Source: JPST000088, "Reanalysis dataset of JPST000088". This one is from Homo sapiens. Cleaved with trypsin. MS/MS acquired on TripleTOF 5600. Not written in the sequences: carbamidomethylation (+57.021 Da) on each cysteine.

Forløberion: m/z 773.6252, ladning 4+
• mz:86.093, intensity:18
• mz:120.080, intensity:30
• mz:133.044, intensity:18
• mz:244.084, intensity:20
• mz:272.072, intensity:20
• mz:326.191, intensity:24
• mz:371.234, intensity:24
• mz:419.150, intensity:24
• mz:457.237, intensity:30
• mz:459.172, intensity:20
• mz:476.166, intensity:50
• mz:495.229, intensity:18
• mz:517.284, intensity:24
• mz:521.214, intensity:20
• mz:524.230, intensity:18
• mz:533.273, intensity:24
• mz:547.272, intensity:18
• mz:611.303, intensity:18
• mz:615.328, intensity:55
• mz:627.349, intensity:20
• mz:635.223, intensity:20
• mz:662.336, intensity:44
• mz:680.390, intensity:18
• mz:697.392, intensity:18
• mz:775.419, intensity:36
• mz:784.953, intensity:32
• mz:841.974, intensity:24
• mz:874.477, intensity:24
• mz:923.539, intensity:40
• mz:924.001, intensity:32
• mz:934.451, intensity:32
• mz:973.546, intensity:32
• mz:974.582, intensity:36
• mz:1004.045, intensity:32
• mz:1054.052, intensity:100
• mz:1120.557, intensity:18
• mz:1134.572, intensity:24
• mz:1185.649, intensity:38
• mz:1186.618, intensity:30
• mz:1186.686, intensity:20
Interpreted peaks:
- imm(F), 120.08
- imm(C(cam)), 133.04
- b(2)-H2O, 272.07
- b(3)-H2O, 419.15
- b(4)-H2O, 476.17
- y(4), 533.27
- y(5), 662.34
- y(6), 775.42
- y(14)++, 841.97
- y(7), 874.48
- y(8), 973.55
- y(17)++, 1054.05
- y(10), 1185.65
Likeliest peptide: ECFGACLFTCYDLLRPDVVLETAWR (good)
PTMs: only the fixed ones; Elemental formula: C138H207N35O40S3; Precursor mass error: +10.2 ppm; Share of listed intensity explained: 41%; Source protein: Clathrin heavy chain 1 (CLTC, Q00610); Position in protein: 1564-1588; Precursor neutral mass: 3090.472 Da